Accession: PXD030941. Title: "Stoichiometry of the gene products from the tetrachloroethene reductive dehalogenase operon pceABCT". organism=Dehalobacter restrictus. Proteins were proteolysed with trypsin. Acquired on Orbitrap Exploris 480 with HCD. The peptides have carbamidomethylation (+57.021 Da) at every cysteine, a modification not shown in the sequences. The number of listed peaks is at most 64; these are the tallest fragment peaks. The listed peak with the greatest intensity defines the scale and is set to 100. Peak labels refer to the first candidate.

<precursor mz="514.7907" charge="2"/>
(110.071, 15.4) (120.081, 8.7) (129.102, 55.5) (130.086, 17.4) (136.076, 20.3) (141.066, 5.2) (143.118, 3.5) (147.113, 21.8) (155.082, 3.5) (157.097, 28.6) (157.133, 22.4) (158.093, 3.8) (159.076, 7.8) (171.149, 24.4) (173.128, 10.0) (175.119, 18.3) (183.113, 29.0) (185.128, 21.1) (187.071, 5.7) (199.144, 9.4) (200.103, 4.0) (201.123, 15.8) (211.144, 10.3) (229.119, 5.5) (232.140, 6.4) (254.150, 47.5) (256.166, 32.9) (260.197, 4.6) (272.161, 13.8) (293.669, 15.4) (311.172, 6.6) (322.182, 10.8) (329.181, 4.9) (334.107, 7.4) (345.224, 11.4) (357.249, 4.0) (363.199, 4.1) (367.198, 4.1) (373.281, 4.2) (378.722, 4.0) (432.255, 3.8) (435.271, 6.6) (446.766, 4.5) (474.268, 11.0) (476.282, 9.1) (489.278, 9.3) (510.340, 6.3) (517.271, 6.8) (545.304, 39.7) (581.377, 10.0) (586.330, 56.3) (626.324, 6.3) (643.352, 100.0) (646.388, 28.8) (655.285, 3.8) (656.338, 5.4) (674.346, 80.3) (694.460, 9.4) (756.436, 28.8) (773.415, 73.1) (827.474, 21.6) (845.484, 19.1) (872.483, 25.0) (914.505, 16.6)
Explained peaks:
- y6, 674.346
- y7, 773.415
- a2, 129.102
- y5, 545.304
- b3, 256.166
- b2, 157.097
- y8, 872.483
- y1, 175.119
- y3, 345.224
- y4, 474.268
- y2, 232.140
- y6-H2O, 656.338
- y1-NH3, 158.093
Hits:
* GVVVEAELGR (99%)
Calculated mass: 1027.5662 Da | Precursor mass error: +0.6 ppm | Intensity explained: 35% | Backbone bonds with an ion: 8 of 9 | Source protein: Class II fructose-1,6-bisphosphate aldolase (fba, A0A857DMQ4) | Stretches of unproven order: G1-V2
Apparently also in the isolation window: LSALGPGGLSR [z=2] - b2 201.123, b3 272.161, y4 432.255, y5 489.278, y6 586.330, y7 643.352, y8 756.436, y9 827.474, y10 914.505